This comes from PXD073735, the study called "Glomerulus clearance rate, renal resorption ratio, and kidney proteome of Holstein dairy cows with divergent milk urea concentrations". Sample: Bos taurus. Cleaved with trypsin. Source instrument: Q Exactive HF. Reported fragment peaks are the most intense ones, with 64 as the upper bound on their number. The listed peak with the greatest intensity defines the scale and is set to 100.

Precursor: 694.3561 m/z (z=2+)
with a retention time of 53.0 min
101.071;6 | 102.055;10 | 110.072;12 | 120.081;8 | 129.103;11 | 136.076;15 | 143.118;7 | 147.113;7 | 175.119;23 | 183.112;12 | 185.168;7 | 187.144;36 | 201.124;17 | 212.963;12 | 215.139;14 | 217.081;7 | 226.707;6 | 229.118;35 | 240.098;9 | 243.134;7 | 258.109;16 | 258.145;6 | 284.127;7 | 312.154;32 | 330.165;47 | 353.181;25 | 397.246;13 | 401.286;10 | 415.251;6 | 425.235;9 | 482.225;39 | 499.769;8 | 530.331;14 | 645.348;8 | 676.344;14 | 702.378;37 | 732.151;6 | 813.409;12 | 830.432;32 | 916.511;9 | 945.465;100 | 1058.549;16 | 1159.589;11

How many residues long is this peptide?
12 residues long.

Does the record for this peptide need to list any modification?
No reportable modification.

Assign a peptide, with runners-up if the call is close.
LDTIDQGDELIR (99%)

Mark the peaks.
175.119  y1
401.286  y3
530.331  y4
645.348  y5
702.378  y6
830.432  y7
945.465  y8
1058.549  y9
1159.589  y10
229.118  b2
330.165  b3
813.409  y7-NH3
312.154  b3-H2O
425.235  b4-H2O
201.124  a2
187.144  int(TI-CO)
215.139  int(TI)
217.081  int(DT)
243.134  int(EL)
101.071  imm(Q)
102.055  imm(E)

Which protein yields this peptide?
ubiquitinyl hydrolase 1 (USP9X, G5E630), residues 1961 to 1972 (not unique: other genes encoding it, 1).

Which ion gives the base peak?
The peak at m/z 945.465 belongs to y8, i.e. the last 8 residues (DQGDELIR), charge 1+.